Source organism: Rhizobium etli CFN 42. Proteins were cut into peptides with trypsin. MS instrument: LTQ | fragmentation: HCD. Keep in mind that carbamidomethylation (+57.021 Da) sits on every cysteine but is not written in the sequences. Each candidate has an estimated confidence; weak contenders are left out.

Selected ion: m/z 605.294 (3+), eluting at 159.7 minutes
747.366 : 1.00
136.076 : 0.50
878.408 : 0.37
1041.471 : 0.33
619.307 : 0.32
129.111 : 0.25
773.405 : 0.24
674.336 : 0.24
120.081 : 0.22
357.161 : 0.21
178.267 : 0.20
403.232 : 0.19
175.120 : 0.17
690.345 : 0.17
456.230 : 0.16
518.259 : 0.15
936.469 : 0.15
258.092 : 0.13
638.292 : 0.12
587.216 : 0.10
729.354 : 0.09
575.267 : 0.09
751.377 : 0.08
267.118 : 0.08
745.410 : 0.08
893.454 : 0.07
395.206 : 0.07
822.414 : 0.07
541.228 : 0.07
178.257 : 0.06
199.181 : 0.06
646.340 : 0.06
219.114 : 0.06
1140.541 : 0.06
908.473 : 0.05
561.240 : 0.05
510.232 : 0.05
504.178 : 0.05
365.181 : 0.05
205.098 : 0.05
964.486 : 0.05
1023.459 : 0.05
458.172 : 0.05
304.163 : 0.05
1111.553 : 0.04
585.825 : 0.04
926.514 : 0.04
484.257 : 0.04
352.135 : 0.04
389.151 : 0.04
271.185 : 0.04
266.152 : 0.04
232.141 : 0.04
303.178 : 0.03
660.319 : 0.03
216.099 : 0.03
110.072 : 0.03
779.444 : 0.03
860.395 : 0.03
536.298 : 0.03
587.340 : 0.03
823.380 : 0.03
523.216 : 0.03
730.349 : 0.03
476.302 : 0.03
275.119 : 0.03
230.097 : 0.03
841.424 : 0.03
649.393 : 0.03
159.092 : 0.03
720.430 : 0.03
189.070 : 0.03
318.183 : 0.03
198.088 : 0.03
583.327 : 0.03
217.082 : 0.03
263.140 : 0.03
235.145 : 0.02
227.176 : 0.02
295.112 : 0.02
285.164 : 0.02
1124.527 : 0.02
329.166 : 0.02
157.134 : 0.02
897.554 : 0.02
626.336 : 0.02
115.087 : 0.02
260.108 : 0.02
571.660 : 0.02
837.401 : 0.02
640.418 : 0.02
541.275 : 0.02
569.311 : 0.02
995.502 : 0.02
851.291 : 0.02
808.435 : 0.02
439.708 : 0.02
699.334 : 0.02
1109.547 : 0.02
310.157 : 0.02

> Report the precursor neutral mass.
Applying (m/z − 1.00728) × 3 yields 1812.860 Da.

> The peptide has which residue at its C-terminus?
R, that is, arginine.

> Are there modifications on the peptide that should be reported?
Negative.

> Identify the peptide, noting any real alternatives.
1. FGLPCVVYMGATDVER (confidence 0.99)

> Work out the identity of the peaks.
120.081: imm(F) | 136.076: imm(Y) | 175.120: y1 | 189.070: internal MG | 205.098: b2 | 217.082: internal TD | 230.097: internal PC-CO | 235.145: internal VY-CO | 258.092: internal PC | 260.108: internal CV | 263.140: internal VY | 267.118: internal YM-CO | 295.112: internal YM | 304.163: y2 | 310.157: y5(2+) | 318.183: b3 | 352.135: internal YMG | 357.161: internal PCV | 365.181: y7-H2O(2+) | 403.232: y3 | 439.708: y8(2+) | 456.230: internal PCVV | 518.259: y4 | 575.267: b5 | 619.307: y5 | 646.340: a6 | 674.336: b6 | 690.345: y6 | 729.354: y7-H2O | 745.410: a7 | 747.366: y7 | 773.405: b7 | 860.395: y8-H2O | 878.408: y8 | 908.473: a8 | 936.469: b8 | 1023.459: y9-H2O | 1041.471: y9 | 1124.527: b10 | 1140.541: y10

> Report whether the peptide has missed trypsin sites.
No missed cleavages.

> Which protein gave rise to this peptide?
Tryptophan synthase beta chain (trpB, Q2KE82), residues 138 to 153.

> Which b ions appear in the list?
b2, b3, b5, b6, b7, b8 and b10.